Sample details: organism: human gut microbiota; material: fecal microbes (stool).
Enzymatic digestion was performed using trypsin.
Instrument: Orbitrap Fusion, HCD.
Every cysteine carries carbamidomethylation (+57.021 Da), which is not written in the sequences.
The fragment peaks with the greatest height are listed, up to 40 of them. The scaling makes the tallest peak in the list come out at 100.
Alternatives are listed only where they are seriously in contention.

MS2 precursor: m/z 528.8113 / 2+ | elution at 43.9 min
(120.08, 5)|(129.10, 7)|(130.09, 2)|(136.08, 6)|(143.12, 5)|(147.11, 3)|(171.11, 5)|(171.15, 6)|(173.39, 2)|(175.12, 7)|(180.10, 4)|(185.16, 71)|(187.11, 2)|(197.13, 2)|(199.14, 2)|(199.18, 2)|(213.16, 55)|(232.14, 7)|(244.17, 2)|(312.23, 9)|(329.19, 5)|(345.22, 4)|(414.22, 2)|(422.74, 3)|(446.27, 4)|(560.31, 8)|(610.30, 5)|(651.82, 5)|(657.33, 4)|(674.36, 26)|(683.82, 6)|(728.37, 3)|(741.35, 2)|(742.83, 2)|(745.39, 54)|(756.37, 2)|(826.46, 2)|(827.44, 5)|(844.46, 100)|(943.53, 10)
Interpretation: IVVANNTIGR 0.99
Modifications: none | Chemical formula: C45H81N15O14 | Share of listed intensity explained: 86% | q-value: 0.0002 | Measured neutral mass: 1055.608 Da | Order taken from the database: none
Fragment matches:
m/z 844.46: y_8
m/z 185.16: a_2
m/z 213.16: b_2
m/z 745.39: y_7
m/z 674.36: y_6
m/z 943.53: y_9
m/z 312.23: b_3
m/z 560.31: y_5
m/z 175.12: y_1
m/z 232.14: y_2
m/z 171.15: int(VV-CO)
m/z 827.44: y_8-NH3
m/z 143.12: int(VA-CO)
m/z 171.11: int(VA)
m/z 345.22: y_3
m/z 446.27: y_4
m/z 657.33: y_6-NH3
m/z 728.37: y_7-NH3
m/z 422.74: y_8++
m/z 199.14: int(VV)
m/z 414.22: y_8-NH3++
m/z 826.46: y_8-H2O